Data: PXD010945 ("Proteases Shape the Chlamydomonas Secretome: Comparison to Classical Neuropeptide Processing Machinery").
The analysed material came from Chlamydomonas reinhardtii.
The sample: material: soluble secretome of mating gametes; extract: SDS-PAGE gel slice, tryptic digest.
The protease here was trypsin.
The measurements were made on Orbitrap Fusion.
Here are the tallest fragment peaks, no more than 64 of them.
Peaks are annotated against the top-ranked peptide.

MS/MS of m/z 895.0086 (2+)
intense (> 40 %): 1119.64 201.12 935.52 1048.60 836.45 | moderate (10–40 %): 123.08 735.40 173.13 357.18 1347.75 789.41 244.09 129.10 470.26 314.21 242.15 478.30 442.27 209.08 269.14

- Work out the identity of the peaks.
  129.10 → y1-H2O
173.13 → a2
201.12 → b2
242.15 → int LQ
244.09 → int QD
314.21 → b3
357.18 → int LQD
442.27 → b4
470.26 → int LLQD
478.30 → y4
735.40 → y7
836.45 → y8
935.52 → y9
1048.60 → y10
1119.64 → y11
1347.75 → y13

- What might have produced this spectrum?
  SLLQDIAIVTGAEFIAK (prob. 0.99)

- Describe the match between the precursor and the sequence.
  m/z (calc) = 895.0089; error = -0.4 ppm.

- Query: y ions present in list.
  y4, y7, y8, y9, y10, y11 and y13.

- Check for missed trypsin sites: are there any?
  None were missed.

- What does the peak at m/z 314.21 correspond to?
  Assignment for m/z 314.21: b3, i.e. the first 3 residues (SLL), charge 1+.